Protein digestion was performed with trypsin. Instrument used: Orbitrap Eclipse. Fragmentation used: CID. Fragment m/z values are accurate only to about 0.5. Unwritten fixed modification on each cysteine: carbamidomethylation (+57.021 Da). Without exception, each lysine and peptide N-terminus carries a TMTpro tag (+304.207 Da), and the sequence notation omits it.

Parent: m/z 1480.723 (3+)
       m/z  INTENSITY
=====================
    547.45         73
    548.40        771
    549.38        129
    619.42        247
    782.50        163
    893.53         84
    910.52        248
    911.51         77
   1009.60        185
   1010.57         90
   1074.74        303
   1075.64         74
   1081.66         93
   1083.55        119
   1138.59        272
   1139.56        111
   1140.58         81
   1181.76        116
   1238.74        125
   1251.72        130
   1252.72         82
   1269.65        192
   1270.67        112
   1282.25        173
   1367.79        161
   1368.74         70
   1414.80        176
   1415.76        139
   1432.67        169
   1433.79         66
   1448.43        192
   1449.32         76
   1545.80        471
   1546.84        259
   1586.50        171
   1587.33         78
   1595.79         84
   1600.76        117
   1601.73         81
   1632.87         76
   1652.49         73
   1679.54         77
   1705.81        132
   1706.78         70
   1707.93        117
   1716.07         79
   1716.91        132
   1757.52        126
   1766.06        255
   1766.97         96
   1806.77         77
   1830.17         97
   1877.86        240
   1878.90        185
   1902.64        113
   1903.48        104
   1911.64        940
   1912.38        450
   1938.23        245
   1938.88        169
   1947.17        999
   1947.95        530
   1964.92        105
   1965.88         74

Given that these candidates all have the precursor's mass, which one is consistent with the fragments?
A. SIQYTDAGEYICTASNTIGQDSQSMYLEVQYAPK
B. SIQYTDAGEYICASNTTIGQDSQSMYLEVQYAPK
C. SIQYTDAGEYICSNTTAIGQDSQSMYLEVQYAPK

A, sequence SIQYTDAGEYICTASNTIGQDSQSMYLEVQYAPK. In terms of matched b and y ions, the counts are 26 for A, 21 for B and 20 for C.

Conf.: almost certain
Peak assignments:
| m/z | ion |
|---|---|
| 548.40 | y2 |
| 549.38 | y2 iso1 |
| 619.42 | y3 |
| 782.50 | y4 |
| 893.53 | y5-NH3 |
| 910.52 | y5 |
| 911.51 | y5 iso1 |
| 1009.60 | y6 |
| 1010.57 | y6 iso1 |
| 1074.74 | y16^2 |
| 1081.66 | b17-H2O^2 |
| 1083.55 | b7 |
| 1138.59 | y7 |
| 1139.56 | y7 iso1 |
| 1181.76 | y18^2 |
| 1238.74 | y19^2 |
| 1251.72 | y8 |
| 1252.72 | y8 iso1 |
| 1269.65 | b9 |
| 1270.67 | b9 iso1 |
| 1282.25 | y20^2 |
| 1414.80 | y9 |
| 1415.76 | y9 iso1 |
| 1432.67 | b10 |
| 1433.79 | b10 iso1 |
| 1448.43 | y23^2 or b24^2 |
| 1545.80 | y10 or b11 |
| 1586.50 | y25^2 or b26-H2O^2 |
| 1632.87 | y11 |
| 1679.54 | y27^2 |
| 1705.81 | b12 |
| 1706.78 | b12 iso1 |
| 1766.06 | b29^2 |
| 1806.77 | b13 |
| 1830.17 | b30^2 |
| 1877.86 | b14 |
| 1878.90 | b14 iso1 |
| 1902.64 | b31-H2O^2 |
| 1911.64 | b31^2 |
| 1947.17 | b32^2 |
| 1964.92 | b15 |
| 1965.88 | b15 iso1 |